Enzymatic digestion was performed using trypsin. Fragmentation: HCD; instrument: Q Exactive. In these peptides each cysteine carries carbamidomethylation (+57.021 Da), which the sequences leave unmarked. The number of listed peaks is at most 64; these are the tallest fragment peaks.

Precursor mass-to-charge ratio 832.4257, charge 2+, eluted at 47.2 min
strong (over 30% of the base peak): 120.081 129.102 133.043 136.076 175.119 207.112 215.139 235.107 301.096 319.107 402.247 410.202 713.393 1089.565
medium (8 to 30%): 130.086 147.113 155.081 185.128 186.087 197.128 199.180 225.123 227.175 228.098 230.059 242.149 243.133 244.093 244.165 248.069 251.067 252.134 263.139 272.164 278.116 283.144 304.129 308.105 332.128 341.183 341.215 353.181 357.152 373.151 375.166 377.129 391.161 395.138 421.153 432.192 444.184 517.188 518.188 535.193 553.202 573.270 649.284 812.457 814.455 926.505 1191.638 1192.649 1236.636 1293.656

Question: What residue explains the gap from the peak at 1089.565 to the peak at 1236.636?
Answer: Observed difference: 147.071. Matching residue: phenylalanine (F). Residue mass: 147.068.

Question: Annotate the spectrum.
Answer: y6 (713.393); imm. Y (136.076); imm. F (120.081); y9 (1089.565); b4-H2O (410.202); y1 (175.119); a2 (215.139); y3 (402.247); y11 (1293.656); y8 (926.505); b3-H2O (353.181); y7 (812.457); b2-H2O (225.123); b2 (243.133); y10 (1236.636)

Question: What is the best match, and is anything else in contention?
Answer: EIQGFYNVPVDNLR
ID confidence: 99%

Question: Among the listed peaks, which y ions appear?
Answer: y1, y3, y6, y7, y8, y9, y10 and y11.

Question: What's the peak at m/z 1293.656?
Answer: It is y11 at m/z 1293.656: the last 11 residues (GFYNVPVDNLR), charge 1+.

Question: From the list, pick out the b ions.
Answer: b2.

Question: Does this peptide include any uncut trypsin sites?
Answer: None.